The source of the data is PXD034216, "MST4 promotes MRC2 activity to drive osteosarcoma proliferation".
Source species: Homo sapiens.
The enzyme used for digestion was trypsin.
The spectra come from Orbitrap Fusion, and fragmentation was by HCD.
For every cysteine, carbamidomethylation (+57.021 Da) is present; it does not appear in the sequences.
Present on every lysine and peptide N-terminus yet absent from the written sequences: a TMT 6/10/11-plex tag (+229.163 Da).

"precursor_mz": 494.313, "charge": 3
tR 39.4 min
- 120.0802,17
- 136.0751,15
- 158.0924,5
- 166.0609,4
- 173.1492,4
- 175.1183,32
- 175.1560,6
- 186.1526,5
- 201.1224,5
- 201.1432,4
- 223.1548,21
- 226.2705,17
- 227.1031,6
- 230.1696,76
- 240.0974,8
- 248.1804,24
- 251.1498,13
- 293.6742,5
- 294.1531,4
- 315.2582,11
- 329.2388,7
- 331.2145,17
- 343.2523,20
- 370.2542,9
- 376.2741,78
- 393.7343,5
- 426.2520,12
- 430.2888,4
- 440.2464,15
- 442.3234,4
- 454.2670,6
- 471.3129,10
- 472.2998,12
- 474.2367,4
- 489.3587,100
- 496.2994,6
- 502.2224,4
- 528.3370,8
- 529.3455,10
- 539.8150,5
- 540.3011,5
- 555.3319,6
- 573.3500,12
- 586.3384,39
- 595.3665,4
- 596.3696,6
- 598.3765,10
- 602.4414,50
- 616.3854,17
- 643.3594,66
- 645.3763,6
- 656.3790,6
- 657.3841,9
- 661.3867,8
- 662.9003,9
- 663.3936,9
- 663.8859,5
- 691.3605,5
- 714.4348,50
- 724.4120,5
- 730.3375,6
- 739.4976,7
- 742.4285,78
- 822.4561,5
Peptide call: LQDGVHIIK
Match probability: 0.99
Matched intensity: 63% | Bonds covered: 8 of 8 | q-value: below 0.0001 | Protein: Probable U3 small nucleolar RNA-associated protein 11 (UTP11, Q9Y3A2) | Position in protein: 75-83 | Protein's organism: Homo sapiens | Observed mass: 1479.917 Da
Interpreted peaks:
- 489.3587: y2
- 376.2741: y1
- 742.4285: b5
- 230.1696: cleaved tag
- 643.3594: b4
- 602.4414: y3
- 714.4348: a5
- 586.3384: b3
- 223.1548: internal HI-CO
- 343.2523: b1
- 440.2464: b6++
- 251.1498: internal HI
- 315.2582: a1
- 471.3129: b2
- 370.2542: y4++
- 739.4976: y4
- 724.4120: b5-H2O
- 294.1531: internal GVH